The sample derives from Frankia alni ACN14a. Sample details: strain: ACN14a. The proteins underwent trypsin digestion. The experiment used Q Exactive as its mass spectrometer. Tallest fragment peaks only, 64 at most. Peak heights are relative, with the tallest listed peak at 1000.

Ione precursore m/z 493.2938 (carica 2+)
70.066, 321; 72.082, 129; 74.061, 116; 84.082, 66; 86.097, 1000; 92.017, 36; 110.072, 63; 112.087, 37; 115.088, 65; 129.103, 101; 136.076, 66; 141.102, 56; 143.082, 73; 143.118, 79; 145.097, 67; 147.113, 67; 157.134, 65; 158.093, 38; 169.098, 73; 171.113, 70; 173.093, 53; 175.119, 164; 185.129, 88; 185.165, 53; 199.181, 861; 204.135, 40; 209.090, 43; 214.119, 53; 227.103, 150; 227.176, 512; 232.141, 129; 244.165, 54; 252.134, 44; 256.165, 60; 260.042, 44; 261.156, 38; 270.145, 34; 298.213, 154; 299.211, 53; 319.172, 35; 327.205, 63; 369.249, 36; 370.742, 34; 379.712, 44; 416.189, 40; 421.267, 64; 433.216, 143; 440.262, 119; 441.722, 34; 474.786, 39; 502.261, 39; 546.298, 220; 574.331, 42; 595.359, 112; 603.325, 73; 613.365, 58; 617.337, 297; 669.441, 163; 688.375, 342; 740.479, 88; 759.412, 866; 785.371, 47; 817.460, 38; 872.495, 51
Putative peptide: LLAAAINSGR [almost certain]
Modified residues: none
Theoretical neutral mass: 984.5716 Da
Precursor error: +1.4 ppm
Bonds covered: 9 of 9
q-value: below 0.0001
Taxon: Frankia alni
Precursor neutral mass: 984.573 Da
Assignments: [(86.097, "imm. L/I"), (112.087, "imm. R-NH3"), (115.088, "int AA-CO"), (143.082, "int AA"), (157.134, "int LA-CO"), (158.093, "y1-NH3+"), (175.119, "y1+"), (185.129, "int LA"), (199.181, "a2+"), (214.119, "int AAA"), (227.176, "b2+"), (232.141, "y2+"), (256.165, "int LAA"), (298.213, "b3+"), (319.172, "y3+"), (327.205, "int LAAA"), (369.249, "b4+"), (416.189, "y4-NH3+"), (433.216, "y4+"), (546.298, "y5+"), (617.337, "y6+"), (688.375, "y7+"), (759.412, "y8+"), (872.495, "y9+")]